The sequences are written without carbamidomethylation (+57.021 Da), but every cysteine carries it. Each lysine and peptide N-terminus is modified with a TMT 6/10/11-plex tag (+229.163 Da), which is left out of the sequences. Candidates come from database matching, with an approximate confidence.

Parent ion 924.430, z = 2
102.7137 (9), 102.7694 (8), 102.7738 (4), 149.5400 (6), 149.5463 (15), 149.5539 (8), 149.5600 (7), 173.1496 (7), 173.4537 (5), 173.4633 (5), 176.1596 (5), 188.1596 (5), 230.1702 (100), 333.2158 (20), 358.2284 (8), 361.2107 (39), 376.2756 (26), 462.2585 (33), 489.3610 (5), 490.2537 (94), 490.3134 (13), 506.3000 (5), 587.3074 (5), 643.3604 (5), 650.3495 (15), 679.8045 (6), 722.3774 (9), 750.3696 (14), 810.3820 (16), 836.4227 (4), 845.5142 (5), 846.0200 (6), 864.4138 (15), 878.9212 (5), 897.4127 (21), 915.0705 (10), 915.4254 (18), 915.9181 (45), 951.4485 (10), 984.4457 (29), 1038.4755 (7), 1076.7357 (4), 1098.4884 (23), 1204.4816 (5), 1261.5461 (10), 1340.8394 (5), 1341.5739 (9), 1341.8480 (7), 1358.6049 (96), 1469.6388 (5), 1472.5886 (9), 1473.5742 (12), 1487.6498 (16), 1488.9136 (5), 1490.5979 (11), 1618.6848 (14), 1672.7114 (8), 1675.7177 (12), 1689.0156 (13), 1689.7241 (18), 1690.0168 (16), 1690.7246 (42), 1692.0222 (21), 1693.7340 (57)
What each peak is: 376.2756: y1 +K; 650.3495: y3 +CN; 810.3820: y4 +C; 897.4127: y5 +S; 984.4457: y6 +S; 1098.4884: y7 +N; 1261.5461: y8 +Y; 1358.6049: y9 +P; 679.8045: y9^2; 1487.6498: y10 +E; 361.2107: b1 +M; 490.2537: b2 +E; 587.3074: b3 +P; 750.3696: b4 +Y; 864.4138: b5 +N; 951.4485: b6 +S; 1038.4755: b7 +S; 1472.5886: b10 +CCN; 1341.5739: y9-17; 1469.6388: y10-18; 333.2158: a1; 462.2585: a2; 722.3774: a4; 836.4227: a5; 915.4254: precursor-18^2; 915.9181: precursor-17^2; 230.1702: cleaved tag
Putative peptide: MEPYNSSCCNK (0.99)
Theoretical neutral mass: 1846.8418 Da; Share of listed intensity explained: 64%; Measured neutral mass: 1846.845 Da

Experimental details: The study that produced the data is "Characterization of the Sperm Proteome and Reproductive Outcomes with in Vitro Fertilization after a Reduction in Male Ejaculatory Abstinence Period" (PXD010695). Sample organism: Homo sapiens. Proteins were digested with trypsin. Measured on Orbitrap Fusion (HCD).